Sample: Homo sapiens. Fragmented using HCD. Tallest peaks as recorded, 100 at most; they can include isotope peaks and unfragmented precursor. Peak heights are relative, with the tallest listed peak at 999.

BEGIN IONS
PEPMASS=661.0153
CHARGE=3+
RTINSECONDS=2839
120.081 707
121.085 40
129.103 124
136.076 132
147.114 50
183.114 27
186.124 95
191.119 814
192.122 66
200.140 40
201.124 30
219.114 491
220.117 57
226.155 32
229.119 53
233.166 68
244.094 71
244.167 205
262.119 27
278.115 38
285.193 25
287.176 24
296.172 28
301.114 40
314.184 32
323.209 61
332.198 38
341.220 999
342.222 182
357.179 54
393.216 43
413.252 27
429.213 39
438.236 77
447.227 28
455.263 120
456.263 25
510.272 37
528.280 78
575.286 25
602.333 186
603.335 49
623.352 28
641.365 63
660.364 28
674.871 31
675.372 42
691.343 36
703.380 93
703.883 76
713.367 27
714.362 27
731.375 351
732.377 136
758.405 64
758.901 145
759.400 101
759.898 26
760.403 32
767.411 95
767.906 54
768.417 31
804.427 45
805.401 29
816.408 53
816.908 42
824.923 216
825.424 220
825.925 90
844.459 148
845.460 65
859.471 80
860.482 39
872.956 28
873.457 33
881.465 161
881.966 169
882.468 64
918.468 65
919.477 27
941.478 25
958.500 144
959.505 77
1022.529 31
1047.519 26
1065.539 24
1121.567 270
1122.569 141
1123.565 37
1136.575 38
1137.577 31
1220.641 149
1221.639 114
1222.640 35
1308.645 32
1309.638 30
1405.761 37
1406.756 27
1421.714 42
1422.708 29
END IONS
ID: (+42.01)-IHPASGRVYNIEFNPPK
P(correct): 99%
Not ruled out: nothing close
Modified residues: acetylation on the N-terminus | Theoretical neutral mass: 1980.0217 Da | Explained intensity: 49% | Bonds covered: 10 of 16 | From protein: GTP:AMP phosphotransferase AK3, mitochondrial (AK3, Q9UIJ7) | Measured neutral mass: 1980.024 Da | Order not shown by the fragments: I1-R7
Labelled peaks: 120.081 = immonium F, 121.085 = immonium F isotope, 129.103 = y1-H2O, 136.076 = immonium Y, 147.114 = y1, 226.155 = y2-H2O, 244.167 = y2, 262.119 = internal-FN, 278.115 = internal-YN, 323.209 = y3-H2O, 341.220 = y3, 342.222 = y3 isotope, 357.179 = internal-NIE, 438.236 = y4-NH3, 455.263 = y4, 456.263 = y4 isotope, 602.333 = y5, 603.335 = y5 isotope, 713.367 = y6-H2O, 731.375 = y6, 732.377 = y6 isotope, 844.459 = y7, 845.460 = y7 isotope, 941.478 = y8-NH3, 958.500 = y8, 959.505 = y8 isotope, 1121.567 = y9, 1122.569 = y9 isotope, 1123.565 = y9 2nd isotope, 1220.641 = y10, 1221.639 = y10 isotope, 1222.640 = y10 2nd isotope